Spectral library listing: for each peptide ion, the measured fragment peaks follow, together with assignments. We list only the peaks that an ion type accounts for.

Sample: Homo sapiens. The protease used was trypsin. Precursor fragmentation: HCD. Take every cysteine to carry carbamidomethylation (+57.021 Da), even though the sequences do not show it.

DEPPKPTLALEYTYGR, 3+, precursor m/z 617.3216
136.077	23	Imm-Y
157.135	6	int LA-CO
175.120	7	y1
185.130	6	int LA
215.141	7	int TL
217.084	31	a2
226.157	9	int PK
232.142	13	y2
243.136	10	int LE
245.079	23	b2
265.121	6	int YT
323.210	17	int PPK
395.207	27	y3
496.255	52	y4
634.397	17	int PPKPTL
641.311	5	y5-H2O
659.320	100	y5
770.352	12	y6-H2O
788.363	72	y6
803.442	39	y14++
878.467	12	b8
901.449	27	y7
949.508	25	b9
972.485	11	y8
1283.677	11	y11
Assignment confidence: 99%